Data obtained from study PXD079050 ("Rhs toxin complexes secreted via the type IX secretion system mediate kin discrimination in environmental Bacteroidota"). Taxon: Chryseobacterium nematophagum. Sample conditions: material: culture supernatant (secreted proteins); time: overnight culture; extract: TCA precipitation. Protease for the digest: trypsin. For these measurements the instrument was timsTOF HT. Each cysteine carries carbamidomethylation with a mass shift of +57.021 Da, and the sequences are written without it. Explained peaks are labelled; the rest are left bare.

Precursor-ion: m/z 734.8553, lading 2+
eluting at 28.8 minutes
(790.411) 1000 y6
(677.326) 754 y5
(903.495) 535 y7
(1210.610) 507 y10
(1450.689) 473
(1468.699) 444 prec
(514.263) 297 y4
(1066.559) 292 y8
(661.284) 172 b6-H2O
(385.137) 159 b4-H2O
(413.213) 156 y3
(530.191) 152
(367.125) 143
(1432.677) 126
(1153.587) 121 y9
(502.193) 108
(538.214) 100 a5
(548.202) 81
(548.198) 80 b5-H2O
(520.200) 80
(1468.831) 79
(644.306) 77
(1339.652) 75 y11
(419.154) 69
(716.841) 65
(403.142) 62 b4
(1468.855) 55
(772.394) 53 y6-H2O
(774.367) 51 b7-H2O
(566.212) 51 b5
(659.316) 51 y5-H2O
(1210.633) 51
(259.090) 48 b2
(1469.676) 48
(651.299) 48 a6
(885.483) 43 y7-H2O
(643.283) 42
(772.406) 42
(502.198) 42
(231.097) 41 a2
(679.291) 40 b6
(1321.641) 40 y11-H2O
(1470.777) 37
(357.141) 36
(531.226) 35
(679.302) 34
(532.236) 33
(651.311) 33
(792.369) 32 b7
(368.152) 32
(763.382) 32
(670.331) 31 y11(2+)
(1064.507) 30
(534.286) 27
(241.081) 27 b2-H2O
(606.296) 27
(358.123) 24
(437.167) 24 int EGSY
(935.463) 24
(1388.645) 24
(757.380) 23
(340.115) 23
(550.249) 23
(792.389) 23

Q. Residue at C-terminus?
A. The residue is lysine (K).

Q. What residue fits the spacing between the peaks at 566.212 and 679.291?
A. A residue mass of 113.084, that of leucine or isoleucine (L/I), matches the observed gap of 113.079.

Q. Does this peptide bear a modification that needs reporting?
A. None to report.

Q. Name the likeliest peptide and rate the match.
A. EEGSYLLYTHEK - confident, 99%